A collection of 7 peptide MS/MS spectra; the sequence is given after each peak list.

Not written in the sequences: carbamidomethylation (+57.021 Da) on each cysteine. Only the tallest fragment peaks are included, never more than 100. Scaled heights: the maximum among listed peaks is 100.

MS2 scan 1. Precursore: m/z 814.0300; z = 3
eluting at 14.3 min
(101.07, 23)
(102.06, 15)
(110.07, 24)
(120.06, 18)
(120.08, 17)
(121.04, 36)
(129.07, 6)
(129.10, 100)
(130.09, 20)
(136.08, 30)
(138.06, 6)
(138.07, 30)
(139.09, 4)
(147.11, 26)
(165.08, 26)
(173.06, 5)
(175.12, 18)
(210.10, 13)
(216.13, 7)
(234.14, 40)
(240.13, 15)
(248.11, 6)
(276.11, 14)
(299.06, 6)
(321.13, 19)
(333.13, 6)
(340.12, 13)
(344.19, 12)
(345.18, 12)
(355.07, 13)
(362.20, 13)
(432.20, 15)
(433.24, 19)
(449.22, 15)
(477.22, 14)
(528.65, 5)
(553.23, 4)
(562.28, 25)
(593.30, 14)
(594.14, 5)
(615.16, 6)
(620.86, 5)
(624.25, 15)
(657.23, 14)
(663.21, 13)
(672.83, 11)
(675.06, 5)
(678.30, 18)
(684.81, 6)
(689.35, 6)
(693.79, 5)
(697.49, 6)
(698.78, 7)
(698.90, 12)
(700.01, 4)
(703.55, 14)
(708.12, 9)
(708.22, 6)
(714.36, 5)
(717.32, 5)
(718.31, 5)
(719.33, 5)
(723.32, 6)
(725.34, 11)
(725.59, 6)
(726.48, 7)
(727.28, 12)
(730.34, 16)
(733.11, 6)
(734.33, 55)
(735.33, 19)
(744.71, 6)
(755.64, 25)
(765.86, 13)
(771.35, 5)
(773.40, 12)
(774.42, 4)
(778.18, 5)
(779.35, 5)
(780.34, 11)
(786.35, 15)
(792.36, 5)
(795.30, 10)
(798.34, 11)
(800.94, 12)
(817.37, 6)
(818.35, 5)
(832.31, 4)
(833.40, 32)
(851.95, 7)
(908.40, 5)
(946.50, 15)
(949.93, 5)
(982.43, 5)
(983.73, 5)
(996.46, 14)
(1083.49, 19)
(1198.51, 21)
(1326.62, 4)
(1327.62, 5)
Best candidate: HQGVM[+15.9949]VGMGQKDCYVGDEAQSK [85%]; else something else [15%]
Modified residues: oxidation on M5
Formula: C99H158N30O36S3
Theoretical neutral mass: 2439.0617 Da
Backbone bonds with an ion: 9 of 21
Protein: Beta-actin-like protein 2 (ACTBL2, Q562R1)
Interpreted peaks:
ion	m/z
y1-H2O	129.10
y7	734.33
y2	234.14
y8	833.40
Imm-Y	136.08
y1	147.11
y5	562.28
Imm-H	110.07
Imm-Q	101.07
y1-NH3	130.09
y4	433.24
Imm-E	102.06
y9	996.46
y3	362.20
y3-NH3	345.18
y3-H2O	344.19
b7	725.34
y2-H2O	216.13
b2-H2O	248.11

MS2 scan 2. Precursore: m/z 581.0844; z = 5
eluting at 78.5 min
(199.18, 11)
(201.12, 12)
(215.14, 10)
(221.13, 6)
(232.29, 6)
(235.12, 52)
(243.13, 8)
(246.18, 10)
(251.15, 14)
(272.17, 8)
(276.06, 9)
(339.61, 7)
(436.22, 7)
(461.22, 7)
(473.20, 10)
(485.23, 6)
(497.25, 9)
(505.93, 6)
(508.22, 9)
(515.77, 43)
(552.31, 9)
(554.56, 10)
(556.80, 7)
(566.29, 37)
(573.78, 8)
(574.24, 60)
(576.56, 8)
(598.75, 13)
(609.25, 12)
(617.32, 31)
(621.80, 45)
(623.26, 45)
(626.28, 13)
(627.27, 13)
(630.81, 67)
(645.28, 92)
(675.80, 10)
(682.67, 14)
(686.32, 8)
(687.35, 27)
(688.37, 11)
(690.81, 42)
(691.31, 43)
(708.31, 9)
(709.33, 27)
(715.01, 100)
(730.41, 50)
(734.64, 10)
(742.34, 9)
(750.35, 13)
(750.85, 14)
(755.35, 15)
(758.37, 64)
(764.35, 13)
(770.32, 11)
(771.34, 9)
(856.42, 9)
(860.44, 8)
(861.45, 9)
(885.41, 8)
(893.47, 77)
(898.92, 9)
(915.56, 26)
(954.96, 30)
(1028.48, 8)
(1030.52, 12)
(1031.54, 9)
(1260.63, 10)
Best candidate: LATDKNDPHLCDFIETHYLNEQVK at M+1 [90%]
Modified residues: only the fixed ones
Formula: C127H194N34O42S
Theoretical neutral mass: 2899.3811 Da
Backbone bonds with an ion: 12 of 23
Protein: Ferritin heavy chain (FTH1, P02794)
Interpreted peaks:
ion	m/z
y17+++	715.01
y7	893.47
y10++	630.81
b7	758.37
int PH	235.12
y6	730.41
y10-H2O++	621.80
int PHLCD	623.26
b12++ 13C	691.31
y8++	515.77
b12++	690.81
y9++	566.29
y5	617.32
y15++	954.96
y11++	687.35
b13-H2O++	755.35
y16+++	682.67
int HL	251.15
b13++	764.35
y8	1030.52
int PHLCDF	770.32
y2	246.18
y10	1260.63
int IE-CO	215.14
int DKND	473.20
int CD	276.06
b15++	885.41
int IE	243.13

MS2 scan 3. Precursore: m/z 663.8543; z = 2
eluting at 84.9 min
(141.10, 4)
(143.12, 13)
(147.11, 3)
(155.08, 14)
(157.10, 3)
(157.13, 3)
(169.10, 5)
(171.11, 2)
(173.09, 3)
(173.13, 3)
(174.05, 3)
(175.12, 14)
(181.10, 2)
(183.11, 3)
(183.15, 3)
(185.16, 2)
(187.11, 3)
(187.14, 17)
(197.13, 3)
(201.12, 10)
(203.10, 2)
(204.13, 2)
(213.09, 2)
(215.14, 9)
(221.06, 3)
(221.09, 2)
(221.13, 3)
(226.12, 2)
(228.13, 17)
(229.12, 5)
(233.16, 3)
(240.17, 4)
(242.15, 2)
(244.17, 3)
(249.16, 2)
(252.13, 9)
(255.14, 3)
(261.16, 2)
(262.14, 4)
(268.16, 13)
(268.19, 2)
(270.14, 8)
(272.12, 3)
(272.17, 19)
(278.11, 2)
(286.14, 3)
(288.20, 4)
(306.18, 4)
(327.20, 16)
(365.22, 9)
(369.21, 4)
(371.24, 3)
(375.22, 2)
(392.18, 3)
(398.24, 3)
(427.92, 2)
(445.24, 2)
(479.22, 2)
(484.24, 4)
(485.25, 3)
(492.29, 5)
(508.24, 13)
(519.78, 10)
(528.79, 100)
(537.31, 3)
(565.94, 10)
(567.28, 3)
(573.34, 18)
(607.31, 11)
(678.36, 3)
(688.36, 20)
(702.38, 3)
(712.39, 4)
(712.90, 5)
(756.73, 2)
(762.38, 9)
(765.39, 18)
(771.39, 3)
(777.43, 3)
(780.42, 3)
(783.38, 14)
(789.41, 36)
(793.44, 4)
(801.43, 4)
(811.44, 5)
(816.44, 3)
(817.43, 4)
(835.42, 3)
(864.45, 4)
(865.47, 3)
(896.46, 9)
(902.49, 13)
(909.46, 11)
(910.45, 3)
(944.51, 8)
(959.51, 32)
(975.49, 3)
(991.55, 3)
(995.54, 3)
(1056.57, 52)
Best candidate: [+42.0106]-DIPGLTDTTVPR [90%]
Modified residues: acetylation on the N-terminus
Formula: C57H95N15O21
Theoretical neutral mass: 1325.6827 Da
Backbone bonds with an ion: 9 of 11
Protein: Small ribosomal subunit protein eS6 (RPS6, P62753)
Interpreted peaks:
ion	m/z
y10++	528.79
y10	1056.57
y7	789.41
y9	959.51
y6	688.36
y2	272.17
y5	573.34
int LT-CO	187.14
int PG	155.08
y1	175.12
y8	902.49
int IPG	268.16
int GL-CO	143.12
y10-H2O++	519.78
int TV	201.12
int LT	215.14
int PGLTD	484.24
int PGLT	369.21
int VP	197.13
int TV-CO	173.13
y7-H2O	771.39
y2-NH3	255.14
y3	371.24
int TV-H2O	183.11
int TT	203.10
int GL	171.11

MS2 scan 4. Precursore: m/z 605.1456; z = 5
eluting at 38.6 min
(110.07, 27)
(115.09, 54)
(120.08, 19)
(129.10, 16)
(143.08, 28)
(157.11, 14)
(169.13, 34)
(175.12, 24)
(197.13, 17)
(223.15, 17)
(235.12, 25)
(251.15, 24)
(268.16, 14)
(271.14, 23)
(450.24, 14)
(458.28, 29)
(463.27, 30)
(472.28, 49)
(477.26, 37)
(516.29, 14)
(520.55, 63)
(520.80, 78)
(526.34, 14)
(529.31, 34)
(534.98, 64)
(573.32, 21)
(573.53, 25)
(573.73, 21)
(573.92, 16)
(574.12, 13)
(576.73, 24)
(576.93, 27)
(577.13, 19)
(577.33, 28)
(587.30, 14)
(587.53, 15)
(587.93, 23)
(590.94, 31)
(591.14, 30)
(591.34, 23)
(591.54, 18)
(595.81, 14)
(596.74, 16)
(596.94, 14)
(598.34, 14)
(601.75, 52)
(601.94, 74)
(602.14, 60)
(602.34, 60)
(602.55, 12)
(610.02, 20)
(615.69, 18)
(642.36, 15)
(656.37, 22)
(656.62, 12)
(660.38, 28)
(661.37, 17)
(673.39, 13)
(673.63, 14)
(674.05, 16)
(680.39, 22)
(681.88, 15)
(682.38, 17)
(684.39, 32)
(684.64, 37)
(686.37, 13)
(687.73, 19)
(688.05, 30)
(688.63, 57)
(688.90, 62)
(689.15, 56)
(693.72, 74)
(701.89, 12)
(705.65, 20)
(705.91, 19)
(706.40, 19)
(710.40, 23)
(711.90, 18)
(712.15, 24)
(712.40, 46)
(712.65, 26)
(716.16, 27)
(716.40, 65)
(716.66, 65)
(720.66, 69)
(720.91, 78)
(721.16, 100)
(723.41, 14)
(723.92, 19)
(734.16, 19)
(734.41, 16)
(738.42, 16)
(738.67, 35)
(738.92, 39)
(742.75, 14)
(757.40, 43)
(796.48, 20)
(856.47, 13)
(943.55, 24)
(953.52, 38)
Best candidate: AAQLQRKFPHLEFRSIRGNLNTRLR [90%]
Modified residues: none
Formula: C133H221N47O34
Theoretical neutral mass: 3020.7009 Da
Backbone bonds with an ion: 10 of 24
Protein: Porphobilinogen deaminase (HMBS, P08397)
Interpreted peaks:
ion	m/z
b9++	520.80
b17+++	693.72
y13+++	534.98
a2	115.09
p-NH3^5	601.75
b8++	472.28
b16-NH3++	953.52
y24^5	590.94
y24^5 13C	591.14
b8-H2O++	463.27
b2	143.08
y23^5 13C3	577.33
y23^5 13C	576.93
Imm-H	110.07
y23^5	576.73
y1	175.12
b8	943.55
y24^5 13C2	591.34
b3	271.14
b12++	710.40
b7	796.48
Imm-F	120.08
y23^5 13C2	577.13
y24^5 13C3	591.54
y15+++	615.69
y16+++	661.37
y5-NH3	642.36
y18+++	742.75
y1-H2O	157.11
int LQRK	526.34

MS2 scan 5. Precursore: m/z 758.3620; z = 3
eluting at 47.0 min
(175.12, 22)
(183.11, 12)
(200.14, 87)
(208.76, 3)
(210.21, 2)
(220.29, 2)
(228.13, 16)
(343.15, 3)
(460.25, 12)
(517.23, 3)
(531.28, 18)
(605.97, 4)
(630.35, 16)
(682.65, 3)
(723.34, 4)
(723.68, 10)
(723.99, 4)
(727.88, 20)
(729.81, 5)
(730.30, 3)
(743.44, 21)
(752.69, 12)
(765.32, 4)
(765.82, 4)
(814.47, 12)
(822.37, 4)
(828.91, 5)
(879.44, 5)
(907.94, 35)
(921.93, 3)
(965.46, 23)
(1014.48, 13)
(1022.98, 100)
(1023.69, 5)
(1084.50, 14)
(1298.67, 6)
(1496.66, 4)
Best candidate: NIDDGTSDRPYSHALVAGIDR at M+1 [90%]
Modified residues: none
Formula: C95H150N30O35
Theoretical neutral mass: 2271.0880 Da
Backbone bonds with an ion: 13 of 20
Protein: Large ribosomal subunit protein eL27 (RPL27, P61353)
Interpreted peaks:
ion	m/z
y19++	1022.98
a2	200.14
y17++	907.94
y18++	965.46
y1	175.12
y7	743.44
y13++	727.88
y5	531.28
y6	630.35
b2	228.13
y8	814.47
y4	460.25
y12	1298.67
y16++	879.44
y15++	828.91
b13++	729.81
b14++ 13C	765.82
b14++	765.32
b3	343.15

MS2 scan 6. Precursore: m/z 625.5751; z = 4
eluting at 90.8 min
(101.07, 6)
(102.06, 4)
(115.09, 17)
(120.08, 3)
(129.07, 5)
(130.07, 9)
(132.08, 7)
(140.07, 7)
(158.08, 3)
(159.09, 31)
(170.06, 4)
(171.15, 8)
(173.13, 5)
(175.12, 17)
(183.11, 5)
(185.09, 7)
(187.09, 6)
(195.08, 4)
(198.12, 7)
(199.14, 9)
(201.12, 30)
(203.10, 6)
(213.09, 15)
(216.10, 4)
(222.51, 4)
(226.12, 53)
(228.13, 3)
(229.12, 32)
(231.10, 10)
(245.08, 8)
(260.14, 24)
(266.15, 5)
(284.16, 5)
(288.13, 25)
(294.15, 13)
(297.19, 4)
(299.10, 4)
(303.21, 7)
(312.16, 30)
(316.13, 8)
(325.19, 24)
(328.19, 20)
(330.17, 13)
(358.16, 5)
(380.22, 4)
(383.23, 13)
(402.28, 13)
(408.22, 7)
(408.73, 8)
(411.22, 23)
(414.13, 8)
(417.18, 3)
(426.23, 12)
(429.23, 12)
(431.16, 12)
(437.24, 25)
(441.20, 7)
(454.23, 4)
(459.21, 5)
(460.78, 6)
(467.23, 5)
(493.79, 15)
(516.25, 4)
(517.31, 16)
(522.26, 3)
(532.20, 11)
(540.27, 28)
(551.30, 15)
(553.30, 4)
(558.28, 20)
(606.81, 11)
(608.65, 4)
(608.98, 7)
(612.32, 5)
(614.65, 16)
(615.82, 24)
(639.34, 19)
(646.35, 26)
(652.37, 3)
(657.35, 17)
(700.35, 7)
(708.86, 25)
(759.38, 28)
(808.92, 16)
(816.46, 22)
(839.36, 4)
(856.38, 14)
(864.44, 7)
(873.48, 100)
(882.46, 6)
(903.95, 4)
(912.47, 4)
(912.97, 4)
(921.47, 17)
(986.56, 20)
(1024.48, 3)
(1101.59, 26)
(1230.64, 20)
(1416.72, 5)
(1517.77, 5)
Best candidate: ETVVEVPQVTWEDIGGLEDVKR at M+1 [90%]
Modified residues: none
Formula: C110H176N28O38
Theoretical neutral mass: 2497.2700 Da
Backbone bonds with an ion: 19 of 21
Protein: Transitional endoplasmic reticulum ATPase (VCP, P55072)
Interpreted peaks:
ion	m/z
y8	873.48
int PQ	226.12
int VE	229.12
Imm-W	159.09
b3-H2O	312.16
int TV	201.12
b5-H2O	540.27
y13++	759.38
y5	646.35
y10	1101.59
y12++	708.86
int TW	288.13
y8++	437.24
y11++	615.82
int VPQ	325.19
int TW-CO	260.14
b4-H2O	411.22
y7	816.46
b5	558.28
y9	986.56
y11	1230.64
int VVE	328.19
b6-H2O	639.34
b6	657.35
y16++	921.47
y1	175.12
y16+++	614.65
y14++	808.92
y4	517.31
y10++	551.30
b2-H2O	213.09
y9++	493.79
b3	330.17
y3	402.28
int WED	431.16
int PQVT	426.23
b4	429.23
int TWED	532.20
y11-H2O++	606.81
b2	231.10
int VV	199.14
int WE	316.13
y7++	408.73
int VV-CO	171.15
int ED	245.08
b8-H2O	864.44
int PQ-CO	198.12
y12-NH3++	700.35
y2	303.21
b8	882.46
Imm-Q	101.07
a2	203.10
int TV-H2O	183.11
int TV-CO	173.13
y12	1416.72
int PQVTW	612.32
y13	1517.77
int EDI	358.16
y16-H2O++ 13C	912.97
int VTWE	516.25
a1	102.06
int EVPQ	454.23
y6++	380.22
y16-H2O++	912.47
int QV	228.13
int TWE	417.18

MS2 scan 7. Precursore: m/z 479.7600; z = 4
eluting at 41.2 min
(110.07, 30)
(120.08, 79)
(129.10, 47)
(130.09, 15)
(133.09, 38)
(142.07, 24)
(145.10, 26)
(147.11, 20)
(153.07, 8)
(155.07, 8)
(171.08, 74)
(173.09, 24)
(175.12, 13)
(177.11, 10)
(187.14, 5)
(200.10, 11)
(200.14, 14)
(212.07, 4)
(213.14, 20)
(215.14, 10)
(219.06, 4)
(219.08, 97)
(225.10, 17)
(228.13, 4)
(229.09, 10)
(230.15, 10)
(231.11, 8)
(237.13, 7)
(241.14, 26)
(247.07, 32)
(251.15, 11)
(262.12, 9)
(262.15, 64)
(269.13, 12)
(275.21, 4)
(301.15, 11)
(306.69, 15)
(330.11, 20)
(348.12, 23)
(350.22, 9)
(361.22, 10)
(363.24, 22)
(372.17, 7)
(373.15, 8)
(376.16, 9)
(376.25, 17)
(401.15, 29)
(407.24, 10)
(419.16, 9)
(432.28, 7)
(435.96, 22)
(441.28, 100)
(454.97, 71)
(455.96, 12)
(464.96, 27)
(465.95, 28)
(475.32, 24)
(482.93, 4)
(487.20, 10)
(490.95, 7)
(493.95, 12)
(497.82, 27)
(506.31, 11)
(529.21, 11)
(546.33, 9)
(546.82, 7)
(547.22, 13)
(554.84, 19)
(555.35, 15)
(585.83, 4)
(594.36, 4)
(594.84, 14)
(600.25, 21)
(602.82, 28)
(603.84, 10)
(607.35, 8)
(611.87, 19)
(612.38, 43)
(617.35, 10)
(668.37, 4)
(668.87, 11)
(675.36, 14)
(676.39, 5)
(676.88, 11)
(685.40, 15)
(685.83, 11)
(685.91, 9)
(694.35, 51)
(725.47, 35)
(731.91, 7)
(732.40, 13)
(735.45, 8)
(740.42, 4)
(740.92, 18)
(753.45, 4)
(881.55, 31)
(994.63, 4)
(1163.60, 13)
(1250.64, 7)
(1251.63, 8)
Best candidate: DMTAQFNNLGVLHVTKK [90%]
Modified residues: none
Formula: C84H138N24O25S
Theoretical neutral mass: 1914.9986 Da
Backbone bonds with an ion: 14 of 16
Protein: Nuclear factor NF-kappa-B p100 subunit (NFKB2, Q00653)
Interpreted peaks:
ion	m/z
y8++	441.28
a2	219.08
Imm-F	120.08
y1-H2O	129.10
y5	612.38
y6	725.47
b2	247.07
y8	881.55
Imm-H	110.07
b4-H2O	401.15
y9++	497.82
int TA-CO	145.10
y4	475.32
int TA	173.09
b3	348.12
y6++	363.24
y1	147.11
b3-H2O	330.11
y10++	554.84
y11++	611.87
y13-NH3++	740.92
y3	376.25
y1-NH3	130.09
y12++	685.40
y5++	306.69
int NL-CO	200.14
b5	547.22
int TAQ	301.15
b5-H2O	529.21
y12-NH3++	676.88
int AQ	200.10
int LH	251.15
int NN	229.09
int GVLH	407.24
int TK	230.15
int FNN	376.16
int FN	262.12
y10-NH3++	546.33
b4	419.16
int VLH	350.22
y8-H2O++	432.28
int HV	237.13
y12-H2O++	676.39
y2	275.21
y5-H2O	594.36
y13-H2O++	740.42
y9	994.63
int NL	228.13

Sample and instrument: Biological source: Homo sapiens. The digestion used trypsin. For these spectra the fragmentation method was HCD.